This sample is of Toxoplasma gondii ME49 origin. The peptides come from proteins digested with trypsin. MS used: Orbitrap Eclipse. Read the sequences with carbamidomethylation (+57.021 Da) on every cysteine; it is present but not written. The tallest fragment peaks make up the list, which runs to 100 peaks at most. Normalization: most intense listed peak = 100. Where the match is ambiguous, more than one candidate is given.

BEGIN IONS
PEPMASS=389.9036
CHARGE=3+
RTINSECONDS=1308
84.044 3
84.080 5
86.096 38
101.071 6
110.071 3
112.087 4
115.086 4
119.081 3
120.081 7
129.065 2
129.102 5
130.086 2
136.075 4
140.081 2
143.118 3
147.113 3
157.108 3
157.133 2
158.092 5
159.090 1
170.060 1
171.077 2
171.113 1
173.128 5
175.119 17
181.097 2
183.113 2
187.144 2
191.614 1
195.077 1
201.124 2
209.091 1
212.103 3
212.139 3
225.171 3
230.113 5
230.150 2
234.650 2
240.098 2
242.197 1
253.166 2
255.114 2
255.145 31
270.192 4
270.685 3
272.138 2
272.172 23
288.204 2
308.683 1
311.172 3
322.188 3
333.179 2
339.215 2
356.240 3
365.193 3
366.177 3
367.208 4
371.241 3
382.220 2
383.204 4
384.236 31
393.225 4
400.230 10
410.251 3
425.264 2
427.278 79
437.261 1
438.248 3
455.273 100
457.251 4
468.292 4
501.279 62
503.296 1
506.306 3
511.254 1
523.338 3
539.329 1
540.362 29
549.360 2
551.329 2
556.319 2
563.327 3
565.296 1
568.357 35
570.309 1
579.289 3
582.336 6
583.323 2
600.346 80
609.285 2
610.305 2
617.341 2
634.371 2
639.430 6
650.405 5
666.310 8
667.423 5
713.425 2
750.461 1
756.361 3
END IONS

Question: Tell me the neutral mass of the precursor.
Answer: With 1.00728 as the proton mass, (m/z − 1.00728) × 3 = 1166.689 Da.

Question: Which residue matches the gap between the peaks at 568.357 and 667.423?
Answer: A gap of 99.066 fits valine (V), residue mass 99.068.

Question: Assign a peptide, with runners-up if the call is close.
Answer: RLNAIVTQPR
Reliability: confident

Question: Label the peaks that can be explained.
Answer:
* 175.119 = y(1) +R
* 272.172 = y(2) +P
* 400.230 = y(3) +Q
* 501.279 = y(4) +T
* 600.346 = y(5) +V
* 713.425 = y(6) +I
* 506.306 = y(9)^2 +LNA
* 270.192 = b(2) +RL
* 384.236 = b(3) +N
* 455.273 = b(4) +A
* 568.357 = b(5) +I
* 667.423 = b(6) +V
* 157.108 = y(1)-H2O
* 158.092 = y(1)-NH3
* 255.145 = y(2)-NH3
* 382.220 = y(3)-H2O
* 383.204 = y(3)-NH3
* 582.336 = y(5)-H2O
* 583.323 = y(5)-NH3
* 253.166 = b(2)-NH3
* 367.208 = b(3)-NH3
* 437.261 = b(4)-H2O
* 438.248 = b(4)-NH3
* 551.329 = b(5)-NH3
* 650.405 = b(6)-NH3
* 750.461 = b(7)-H2O
* 242.197 = a(2)
* 356.240 = a(3)
* 427.278 = a(4)
* 540.362 = a(5)
* 639.430 = a(6)
* 173.128 = int. VT-CO
* 183.113 = int. VT-H2O
* 201.124 = int. VT
* 212.103 = int. TQ-H2O
* 230.113 = int. TQ
* 84.044 = immonium Q-NH3
* 86.096 = immonium L/I
* 101.071 = immonium Q
* 112.087 = immonium R-NH3

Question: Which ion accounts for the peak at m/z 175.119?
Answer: m/z 175.119 is due to y(1), that is, the last residue (R), charge 1+.

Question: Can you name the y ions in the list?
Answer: y1, y2, y3, y4, y5, y6 and y9.

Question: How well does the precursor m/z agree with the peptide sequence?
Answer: m/z calculated: 389.9034. Resulting error: +0.5 ppm.